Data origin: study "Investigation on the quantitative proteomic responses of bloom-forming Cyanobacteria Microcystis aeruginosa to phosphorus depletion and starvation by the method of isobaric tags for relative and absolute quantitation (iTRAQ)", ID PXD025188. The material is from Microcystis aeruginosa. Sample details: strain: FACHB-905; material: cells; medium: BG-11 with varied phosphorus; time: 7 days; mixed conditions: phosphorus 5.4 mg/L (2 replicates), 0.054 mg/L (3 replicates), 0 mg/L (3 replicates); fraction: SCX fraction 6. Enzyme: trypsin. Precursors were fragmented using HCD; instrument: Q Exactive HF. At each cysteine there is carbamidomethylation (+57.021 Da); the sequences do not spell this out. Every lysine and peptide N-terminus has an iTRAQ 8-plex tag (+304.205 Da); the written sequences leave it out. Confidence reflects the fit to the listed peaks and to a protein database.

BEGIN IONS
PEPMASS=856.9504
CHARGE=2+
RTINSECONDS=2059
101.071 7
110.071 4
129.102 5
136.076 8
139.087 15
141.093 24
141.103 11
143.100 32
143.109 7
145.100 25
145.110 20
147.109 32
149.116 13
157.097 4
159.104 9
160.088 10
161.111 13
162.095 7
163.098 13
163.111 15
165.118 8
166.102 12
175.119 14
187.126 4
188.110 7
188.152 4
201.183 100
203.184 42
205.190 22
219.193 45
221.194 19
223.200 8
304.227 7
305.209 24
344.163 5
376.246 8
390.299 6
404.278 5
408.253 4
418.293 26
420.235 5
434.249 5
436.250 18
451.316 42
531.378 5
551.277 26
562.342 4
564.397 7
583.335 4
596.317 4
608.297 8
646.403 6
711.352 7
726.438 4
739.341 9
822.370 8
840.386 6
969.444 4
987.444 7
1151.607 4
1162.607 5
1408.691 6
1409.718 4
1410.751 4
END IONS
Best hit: MDGMTFFQK [0.99]
PTMs: only the fixed ones; Calculated mass: 1711.8887 Da; Mass error: -1.4 ppm; Matched intensity: 21%; Cleavages seen: 7 of 8; Protein match: Chromophore lyase CpcS/CpeS (ycf58, B0JVR2); Position in protein: 1-9
Peak labels: 451.316 y(1); 551.277 b(2); 305.209 whole tag; 436.250 b(1); 739.341 b(4); 608.297 b(3); 822.370 b(5)-H2O; 101.071 immonium Q; 987.444 b(6); 840.386 b(5); 1162.607 y(7); 408.253 a(1); 726.438 y(3); 562.342 y(2)-NH3; 969.444 b(6)-H2O